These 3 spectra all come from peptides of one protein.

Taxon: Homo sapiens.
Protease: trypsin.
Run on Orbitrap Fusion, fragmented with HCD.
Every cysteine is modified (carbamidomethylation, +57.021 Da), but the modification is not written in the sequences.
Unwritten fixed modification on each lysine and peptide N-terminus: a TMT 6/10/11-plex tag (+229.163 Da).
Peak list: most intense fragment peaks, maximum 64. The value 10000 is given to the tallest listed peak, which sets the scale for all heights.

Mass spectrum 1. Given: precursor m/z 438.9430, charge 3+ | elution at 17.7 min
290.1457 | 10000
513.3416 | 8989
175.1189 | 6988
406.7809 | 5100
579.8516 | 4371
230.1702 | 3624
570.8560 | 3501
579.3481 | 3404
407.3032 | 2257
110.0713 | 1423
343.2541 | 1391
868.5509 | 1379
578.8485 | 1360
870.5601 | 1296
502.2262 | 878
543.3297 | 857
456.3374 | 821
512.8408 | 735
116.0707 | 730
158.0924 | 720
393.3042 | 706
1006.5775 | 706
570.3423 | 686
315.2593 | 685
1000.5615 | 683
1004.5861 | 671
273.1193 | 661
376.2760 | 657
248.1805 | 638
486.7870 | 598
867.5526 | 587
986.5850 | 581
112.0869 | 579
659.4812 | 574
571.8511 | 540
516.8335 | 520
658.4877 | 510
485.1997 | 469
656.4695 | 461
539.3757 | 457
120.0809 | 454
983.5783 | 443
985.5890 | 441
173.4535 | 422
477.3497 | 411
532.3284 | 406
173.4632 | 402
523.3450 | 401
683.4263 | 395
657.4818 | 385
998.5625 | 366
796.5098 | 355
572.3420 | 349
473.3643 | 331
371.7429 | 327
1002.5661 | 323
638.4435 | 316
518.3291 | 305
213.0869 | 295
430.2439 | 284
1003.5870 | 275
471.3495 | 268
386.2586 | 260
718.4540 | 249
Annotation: y1 +R 175.12, y2 +D 290.15, y4 +PD 502.23, y5^2+ +K 430.24, y6^2+ +L 486.79, b1 +L 343.25, b2 +L 456.34, b3^2+ +K 407.30, b5^2+ +PD 513.34, b6^2+ +D 570.86, y1-17 158.09, y2-17 273.12, y4-17 485.20, a1 315.26, internal-PD 213.09, internal-LK 471.35, internal-KPD 570.34, internal-LKPD 683.43, imm R-17 112.09, tag ion 230.17
Peptide candidates:
#1 LLKPDDR [very likely, 95%]

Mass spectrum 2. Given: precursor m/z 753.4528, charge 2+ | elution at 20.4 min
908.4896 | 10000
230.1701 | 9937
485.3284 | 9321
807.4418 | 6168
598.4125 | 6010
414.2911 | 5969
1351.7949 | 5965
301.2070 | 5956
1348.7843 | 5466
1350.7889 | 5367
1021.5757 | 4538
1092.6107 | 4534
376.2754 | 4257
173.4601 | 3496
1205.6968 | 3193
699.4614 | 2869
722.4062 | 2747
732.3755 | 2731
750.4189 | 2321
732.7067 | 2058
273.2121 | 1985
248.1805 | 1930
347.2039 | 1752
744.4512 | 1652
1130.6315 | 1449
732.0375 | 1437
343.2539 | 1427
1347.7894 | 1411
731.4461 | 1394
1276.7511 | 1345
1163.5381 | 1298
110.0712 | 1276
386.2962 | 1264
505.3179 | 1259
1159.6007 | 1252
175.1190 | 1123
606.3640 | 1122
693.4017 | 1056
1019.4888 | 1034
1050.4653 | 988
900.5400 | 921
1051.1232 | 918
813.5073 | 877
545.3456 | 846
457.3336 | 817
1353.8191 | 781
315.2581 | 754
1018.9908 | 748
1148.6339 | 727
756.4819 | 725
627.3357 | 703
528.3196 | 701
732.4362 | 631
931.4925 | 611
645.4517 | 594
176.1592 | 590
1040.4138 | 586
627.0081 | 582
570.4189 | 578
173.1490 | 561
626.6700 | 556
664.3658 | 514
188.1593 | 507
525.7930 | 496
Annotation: y1 +K 376.28, y2 +E 505.32, y3 +T 606.36, y4 +S 693.40, y5 +G 750.42, y6 +G 807.44, y7 +T 908.49, y8 +I 1021.58, y9 +A 1092.61, y10 +L 1205.70, b1 +A 301.21, b2 +L 414.29, b3 +A 485.33, b4 +I 598.41, b5 +T 699.46, b6 +G 756.48, b7 +G 813.51, b8 +S 900.54, b10 +TE 1130.63, a1 273.21, a2 386.30, a3 457.33, a4 570.42, precursor-18^2+ 744.45, tag ion 230.17
Peptide candidates:
#1 ALAITGGSTEK [near certain, 99%]

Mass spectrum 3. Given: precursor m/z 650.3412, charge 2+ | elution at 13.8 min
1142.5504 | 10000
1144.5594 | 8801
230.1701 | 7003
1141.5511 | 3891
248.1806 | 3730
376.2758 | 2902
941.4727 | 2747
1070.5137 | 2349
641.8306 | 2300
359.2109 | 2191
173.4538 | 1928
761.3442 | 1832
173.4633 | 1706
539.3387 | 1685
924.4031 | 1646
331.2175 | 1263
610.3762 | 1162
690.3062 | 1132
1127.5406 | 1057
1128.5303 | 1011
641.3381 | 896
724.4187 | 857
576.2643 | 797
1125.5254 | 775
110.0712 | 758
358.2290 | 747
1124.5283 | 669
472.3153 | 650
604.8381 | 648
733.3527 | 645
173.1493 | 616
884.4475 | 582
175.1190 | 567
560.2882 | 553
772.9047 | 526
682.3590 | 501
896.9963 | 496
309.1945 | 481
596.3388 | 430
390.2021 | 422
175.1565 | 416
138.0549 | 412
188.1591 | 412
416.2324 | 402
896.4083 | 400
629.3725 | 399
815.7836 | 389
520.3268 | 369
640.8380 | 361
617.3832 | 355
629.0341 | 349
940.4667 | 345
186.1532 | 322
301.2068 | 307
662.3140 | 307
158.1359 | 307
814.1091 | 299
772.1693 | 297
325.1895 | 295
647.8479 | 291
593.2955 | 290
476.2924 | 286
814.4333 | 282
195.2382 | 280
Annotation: y1 +K 376.28, y2 +Y 539.34, y3 +A 610.38, y4 +N 724.42, y5 +C 884.45, y6 +G 941.47, b1 +E 359.21, b2 +G 416.23, b3 +C 576.26, b4 +N 690.31, b5 +A 761.34, b6 +Y 924.40, a1 331.22, a4 662.31, a5 733.35, a6 896.41, precursor-18^2+ 641.34, precursor-17^2+ 641.83, tag ion 230.17
Peptide candidates:
#1 EGCNAYK [near certain, 99%]

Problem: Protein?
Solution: Dynein regulatory complex protein 11 (IQCA1, Q86XH1).

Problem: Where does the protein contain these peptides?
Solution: EGCNAYK (397-403), LLKPDDR (668-674), ALAITGGSTEK (804-814).

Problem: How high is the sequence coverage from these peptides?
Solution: They cover 3% of the protein, 25 of its 822 residues.